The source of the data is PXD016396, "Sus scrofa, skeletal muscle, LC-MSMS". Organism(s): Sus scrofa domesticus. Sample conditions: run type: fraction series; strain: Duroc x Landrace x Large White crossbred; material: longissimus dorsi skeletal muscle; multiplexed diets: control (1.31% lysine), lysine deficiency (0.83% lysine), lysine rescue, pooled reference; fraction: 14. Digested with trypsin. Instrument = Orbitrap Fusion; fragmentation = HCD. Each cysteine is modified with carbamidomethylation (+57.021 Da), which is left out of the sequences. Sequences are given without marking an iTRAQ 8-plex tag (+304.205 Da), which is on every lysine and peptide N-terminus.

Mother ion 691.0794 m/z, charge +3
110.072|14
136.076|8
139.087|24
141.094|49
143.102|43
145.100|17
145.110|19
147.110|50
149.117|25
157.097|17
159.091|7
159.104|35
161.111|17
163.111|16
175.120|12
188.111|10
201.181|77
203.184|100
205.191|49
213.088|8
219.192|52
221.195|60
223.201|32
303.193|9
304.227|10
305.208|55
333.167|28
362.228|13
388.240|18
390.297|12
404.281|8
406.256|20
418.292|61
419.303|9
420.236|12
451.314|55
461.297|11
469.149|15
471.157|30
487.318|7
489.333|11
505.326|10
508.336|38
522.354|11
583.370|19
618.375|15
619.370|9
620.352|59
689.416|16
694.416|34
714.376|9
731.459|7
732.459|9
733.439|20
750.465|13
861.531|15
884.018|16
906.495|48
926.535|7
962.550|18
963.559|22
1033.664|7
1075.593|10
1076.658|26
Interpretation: TVDLKPDWGK, probability 99%
Molecular formula: C74[13C]21H155N22[15N]3O25; Theoretical neutral mass: 2070.2242 Da; Precursor mass error: -3.8 ppm; Intensity explained: 21%; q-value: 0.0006; Taxon: Sus scrofa; Measured neutral mass: 2070.216 Da
Peak identities:
110.072|14 (unknown)
136.076|8 (unknown)
139.087|24 (unknown)
141.094|49 (unknown)
143.102|43 (unknown)
145.100|17 (unknown)
145.110|19 (unknown)
147.110|50 (unknown)
149.117|25 (unknown)
157.097|17 (unknown)
159.091|7 (imm(W))
159.104|35 (unknown)
161.111|17 (unknown)
163.111|16 (unknown)
175.120|12 (unknown)
188.111|10 (unknown)
201.181|77 (unknown)
203.184|100 (unknown)
205.191|49 (unknown)
213.088|8 (unknown)
219.192|52 (unknown)
221.195|60 (unknown)
223.201|32 (unknown)
303.193|9 (unknown)
304.227|10 (unknown)
305.208|55 (unknown)
333.167|28 (unknown)
362.228|13 (unknown)
388.240|18 (unknown)
390.297|12 (unknown)
404.281|8 (unknown)
406.256|20 (b1)
418.292|61 (unknown)
419.303|9 (unknown)
420.236|12 (unknown)
451.314|55 (y1)
461.297|11 (unknown)
469.149|15 (unknown)
471.157|30 (unknown)
487.318|7 (b2-H2O)
489.333|11 (unknown)
505.326|10 (b2)
508.336|38 (y2)
522.354|11 (unknown)
583.370|19 (b5++)
618.375|15 (unknown)
619.370|9 (unknown)
620.352|59 (b3)
689.416|16 (b7++)
694.416|34 (y3)
714.376|9 (unknown)
731.459|7 (unknown)
732.459|9 (unknown)
733.439|20 (b4)
750.465|13 (unknown)
861.531|15 (unknown)
884.018|16 (unknown)
906.495|48 (y5)
926.535|7 (unknown)
962.550|18 (unknown)
963.559|22 (unknown)
1033.664|7 (unknown)
1075.593|10 (unknown)
1076.658|26 (unknown)